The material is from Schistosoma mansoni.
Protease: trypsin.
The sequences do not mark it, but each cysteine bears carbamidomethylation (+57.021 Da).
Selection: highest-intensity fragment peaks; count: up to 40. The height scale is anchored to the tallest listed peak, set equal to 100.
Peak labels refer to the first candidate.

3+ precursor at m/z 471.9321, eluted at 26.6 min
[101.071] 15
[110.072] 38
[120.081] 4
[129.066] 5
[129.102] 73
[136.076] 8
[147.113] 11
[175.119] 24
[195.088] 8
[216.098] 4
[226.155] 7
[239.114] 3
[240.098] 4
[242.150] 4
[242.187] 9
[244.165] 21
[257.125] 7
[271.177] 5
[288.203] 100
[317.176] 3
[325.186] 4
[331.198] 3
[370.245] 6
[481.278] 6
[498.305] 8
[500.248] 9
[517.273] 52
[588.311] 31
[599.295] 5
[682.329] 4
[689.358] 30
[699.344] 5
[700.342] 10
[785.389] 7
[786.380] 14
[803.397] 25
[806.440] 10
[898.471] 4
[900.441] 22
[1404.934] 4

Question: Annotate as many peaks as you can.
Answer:
y_1	175.119
y_2	288.203
y_4	517.273
y_5	588.311
y_6	689.358
y_7	803.397
b_2	242.187
b_3	370.245
b_4	498.305
y_2-NH3	271.177
y_4-NH3	500.248
y_7-H2O	785.389
y_7-NH3	786.380
y_8-H2O	898.471
b_4-NH3	481.278
internal-NT	216.098
internal-QI	242.150
internal-QQ	257.125
Q immonium	101.071

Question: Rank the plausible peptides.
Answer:
* LKQQINTANDLR (0.98)

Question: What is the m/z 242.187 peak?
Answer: Identity of m/z 242.187: b_2 - the first 2 residues (LK), charge 1+.